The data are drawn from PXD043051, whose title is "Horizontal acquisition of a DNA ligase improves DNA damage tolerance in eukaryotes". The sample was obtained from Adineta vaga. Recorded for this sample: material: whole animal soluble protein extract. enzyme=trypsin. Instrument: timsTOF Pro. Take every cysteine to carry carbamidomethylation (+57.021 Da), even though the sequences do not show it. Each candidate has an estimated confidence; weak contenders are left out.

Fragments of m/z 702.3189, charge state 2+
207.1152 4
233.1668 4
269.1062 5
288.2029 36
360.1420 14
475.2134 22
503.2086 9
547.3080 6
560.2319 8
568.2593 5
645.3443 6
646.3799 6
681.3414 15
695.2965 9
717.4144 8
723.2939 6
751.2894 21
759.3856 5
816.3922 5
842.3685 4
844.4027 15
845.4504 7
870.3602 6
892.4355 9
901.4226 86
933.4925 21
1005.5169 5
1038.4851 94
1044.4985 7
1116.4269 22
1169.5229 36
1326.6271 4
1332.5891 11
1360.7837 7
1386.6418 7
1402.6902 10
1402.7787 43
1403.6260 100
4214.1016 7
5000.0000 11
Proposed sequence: AYMHGYFMDIR
Conf.: 99%
Modified residues: none
Chemical formula: C64H90N16O16S2
Theoretical neutral mass: 1402.6162 Da
Mass error: +5.0 ppm
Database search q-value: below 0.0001
Neutral mass: 1402.623 Da
Order not shown by the fragments: M8-D9, I10-R11
Peak labels: 288.2029 y2, 681.3414 y5, 844.4027 y6, 901.4226 y7, 1038.4851 y8, 1169.5229 y9, 1332.5891 y10, 503.2086 b4, 560.2319 b5, 723.2939 b6, 870.3602 b7, 1116.4269 b9, 207.1152 a2, 475.2134 a4, 695.2965 a6, 842.3685 a7, 1403.6260 precursor, 269.1062 internal MH